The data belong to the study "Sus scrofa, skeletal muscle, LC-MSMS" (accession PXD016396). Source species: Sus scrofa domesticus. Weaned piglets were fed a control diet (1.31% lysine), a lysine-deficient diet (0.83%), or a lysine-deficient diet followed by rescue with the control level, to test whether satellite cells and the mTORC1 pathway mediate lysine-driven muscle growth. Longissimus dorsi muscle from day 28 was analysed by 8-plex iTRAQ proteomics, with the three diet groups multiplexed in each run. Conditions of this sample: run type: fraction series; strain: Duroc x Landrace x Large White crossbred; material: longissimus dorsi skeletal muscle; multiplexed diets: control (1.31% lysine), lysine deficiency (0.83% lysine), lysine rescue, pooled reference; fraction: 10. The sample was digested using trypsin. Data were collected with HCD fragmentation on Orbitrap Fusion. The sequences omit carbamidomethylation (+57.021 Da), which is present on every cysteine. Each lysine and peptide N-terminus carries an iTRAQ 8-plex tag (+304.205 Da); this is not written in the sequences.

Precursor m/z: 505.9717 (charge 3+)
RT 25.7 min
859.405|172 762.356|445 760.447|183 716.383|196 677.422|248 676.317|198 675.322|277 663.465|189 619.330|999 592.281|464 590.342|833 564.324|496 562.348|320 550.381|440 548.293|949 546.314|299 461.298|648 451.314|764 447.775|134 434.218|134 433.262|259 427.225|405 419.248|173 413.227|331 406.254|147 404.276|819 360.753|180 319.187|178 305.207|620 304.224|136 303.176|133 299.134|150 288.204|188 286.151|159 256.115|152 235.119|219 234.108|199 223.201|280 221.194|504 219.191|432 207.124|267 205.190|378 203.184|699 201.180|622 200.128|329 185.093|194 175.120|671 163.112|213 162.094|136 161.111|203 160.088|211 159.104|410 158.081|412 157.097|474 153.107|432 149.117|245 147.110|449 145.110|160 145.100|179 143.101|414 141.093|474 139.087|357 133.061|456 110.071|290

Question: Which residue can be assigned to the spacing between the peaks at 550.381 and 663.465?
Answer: The separation is 113.084, consistent with leucine or isoleucine (L/I) at residue mass 113.084.

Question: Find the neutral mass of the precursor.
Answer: Neutral mass = 3 × (m/z − 1.00728) = 1514.893 Da.

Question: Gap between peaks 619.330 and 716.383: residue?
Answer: The difference is 97.053, which corresponds to proline (P), residue mass 97.053.

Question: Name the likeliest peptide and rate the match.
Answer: QDAPHLVK (99%)

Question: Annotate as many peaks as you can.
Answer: y1 = 451.314, y2 = 550.381, y3 = 663.465, b2 = 548.293, b3 = 619.330, b4 = 716.383, b5²⁺ = 427.225, immonium H = 110.071

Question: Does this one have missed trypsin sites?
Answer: None were missed.

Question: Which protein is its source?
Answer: non-specific serine/threonine protein kinase (RPS6KA3, A0A8D1EA29), residues 697 to 704.

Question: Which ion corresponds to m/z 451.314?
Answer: m/z 451.314 is assigned as y1, that is, the last residue (K), charge 1+.